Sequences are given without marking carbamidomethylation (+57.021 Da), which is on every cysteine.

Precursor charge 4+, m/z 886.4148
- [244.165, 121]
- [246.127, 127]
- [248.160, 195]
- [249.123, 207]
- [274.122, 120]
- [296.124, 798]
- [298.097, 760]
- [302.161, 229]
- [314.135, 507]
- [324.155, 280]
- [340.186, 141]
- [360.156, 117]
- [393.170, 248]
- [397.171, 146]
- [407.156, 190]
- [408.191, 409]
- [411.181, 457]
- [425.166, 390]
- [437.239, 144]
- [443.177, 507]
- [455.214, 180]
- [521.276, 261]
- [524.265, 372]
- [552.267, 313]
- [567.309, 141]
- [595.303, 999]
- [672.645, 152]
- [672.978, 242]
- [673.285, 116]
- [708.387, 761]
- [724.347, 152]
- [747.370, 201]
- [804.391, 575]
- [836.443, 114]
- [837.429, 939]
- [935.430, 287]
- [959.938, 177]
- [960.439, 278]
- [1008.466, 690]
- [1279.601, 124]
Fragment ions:
246.127: int(CI-CO)
248.160: y2
249.123: int(FT)
274.122: int(CI)
296.124: int(PDT-H2O)
298.097: b2
314.135: int(PDT)
324.155: int(PPE)
340.186: int(IQ(deam)P)
393.170: b3-H2O
408.191: y3
411.181: b3
437.239: int(PPEL)
443.177: int(Q(deam)PDT)
455.214: int(IQ(deam)PD)
521.276: y4
524.265: b4
552.267: int(PPELD)
567.309: a5
595.303: b5
672.645: y18^3
672.978: y18^3 13C
708.387: b6
747.370: y6
804.391: y7
837.429: b7
935.430: y8
959.938: y17^2
960.439: y17^2 13C
1008.466: y18^2
1279.601: b11
Possible peptides:
1. HCILAIQ(deam)PDTEFTPPELDASSFHMGPELCTK, probability 0.95
Chemical formula: C155H236N38O51S3
Precursor mass error: +2.7 ppm
Explained intensity: 88%
Cleavages seen: 15 of 30
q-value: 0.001
Residues the ladder does not order: H1-C2, P8-E11, F12-T13, P15-H23, P26-E27, T30-K31

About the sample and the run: The study examines how the fish pathogen Vibrio anguillarum adapts its proteome to conditions mimicking vibriosis: growth phase, oxidative stress, iron limitation and exposure to salmon serum (complement). Cell pellets and secretomes were profiled by label-free proteomics. The sample: organism: Vibrio anguillarum. Cleavage enzyme: trypsin. The mass spectrometer used was Q Exactive, with HCD as the fragmentation method.